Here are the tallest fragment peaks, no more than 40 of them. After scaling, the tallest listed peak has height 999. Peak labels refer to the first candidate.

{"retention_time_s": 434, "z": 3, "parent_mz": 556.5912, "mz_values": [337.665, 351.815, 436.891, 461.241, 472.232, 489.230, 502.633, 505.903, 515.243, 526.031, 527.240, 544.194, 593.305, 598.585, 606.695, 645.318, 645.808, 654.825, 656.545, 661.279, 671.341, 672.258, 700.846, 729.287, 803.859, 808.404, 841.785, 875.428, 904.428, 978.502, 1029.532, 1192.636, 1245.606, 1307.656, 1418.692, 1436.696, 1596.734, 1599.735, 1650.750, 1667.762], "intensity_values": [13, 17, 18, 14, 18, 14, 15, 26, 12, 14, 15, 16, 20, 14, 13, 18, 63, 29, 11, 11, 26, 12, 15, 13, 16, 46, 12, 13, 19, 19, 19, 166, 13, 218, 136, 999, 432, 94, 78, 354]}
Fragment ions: 461.241 (y8(2+)), 645.318 (y12-H2O(2+)), 645.808 (y12-NH3(2+)), 671.341 (y6), 672.258 (b6-H2O), 729.287 (b7-H2O), 808.404 (y7), 978.502 (y9), 1192.636 (y11), 1307.656 (y12), 1418.692 (y13-H2O), 1436.696 (y13), 1596.734 (y14), 1667.762 (precursor)
Possible sequences:
* AC(+57.02)EDTLGIHHGQTTK [confident, 99%]
Modified residues: carbamidomethylation on C2 | Formula: C68H110N22O25S | Theoretical neutral mass: 1666.7733 Da | Bonds covered: 8 of 14 | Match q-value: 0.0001 | Protein's organism: Periconia digitata | Precursor neutral mass: 1666.752 Da | Order not shown by the fragments: T5-L6, H10-K15

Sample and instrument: Organism: Periconia digitata. Recorded for this sample: strain: Y3 (CNCM I-4278); material: mycelium. Protein digestion was performed with trypsin. Source instrument: timsTOF Pro.